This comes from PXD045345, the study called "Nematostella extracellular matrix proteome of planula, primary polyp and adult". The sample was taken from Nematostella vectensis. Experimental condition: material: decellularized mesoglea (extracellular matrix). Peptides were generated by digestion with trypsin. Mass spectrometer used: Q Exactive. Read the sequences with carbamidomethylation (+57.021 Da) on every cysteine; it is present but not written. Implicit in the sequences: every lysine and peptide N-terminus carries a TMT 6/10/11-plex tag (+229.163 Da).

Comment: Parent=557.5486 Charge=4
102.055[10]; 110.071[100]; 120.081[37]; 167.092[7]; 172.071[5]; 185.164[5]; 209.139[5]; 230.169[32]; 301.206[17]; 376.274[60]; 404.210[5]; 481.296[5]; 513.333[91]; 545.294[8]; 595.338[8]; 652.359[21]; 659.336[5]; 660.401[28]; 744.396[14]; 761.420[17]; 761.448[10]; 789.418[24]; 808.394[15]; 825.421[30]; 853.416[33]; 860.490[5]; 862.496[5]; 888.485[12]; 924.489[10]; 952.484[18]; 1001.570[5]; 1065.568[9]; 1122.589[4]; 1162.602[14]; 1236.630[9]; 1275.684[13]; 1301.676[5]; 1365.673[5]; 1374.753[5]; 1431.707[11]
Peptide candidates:
* APM[+15.9949]NGHVIGNETTFHK [99%]
PTMs: oxidation on M3 | Formula: C92[13C]8H157N25[15N]2O28S | Mass error: +1.4 ppm | Share of listed intensity explained: 88% | Bond coverage: 13 of 15 | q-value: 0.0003
Peak assignments:
102.06  E immonium
110.07  H immonium
120.08  F immonium
172.07  int NG
230.17  tag ion
301.21  b_1
376.27  y_1
481.30  b_3-CH4SO
513.33  y_2
545.29  b_3
595.34  b_4-CH4SO
652.36  b_5-CH4SO
659.34  b_4
660.40  y_3
761.45  y_4
789.42  b_6-CH4SO
825.42  a_6
853.42  b_6
862.50  y_5
888.49  b_7-CH4SO
924.49  a_7
952.48  b_7
1001.57  b_8-CH4SO
1065.57  b_8
1122.59  b_9
1162.60  y_8
1236.63  b_10
1275.68  y_9
1301.68  b_11-CH4SO
1365.67  b_11
1374.75  y_10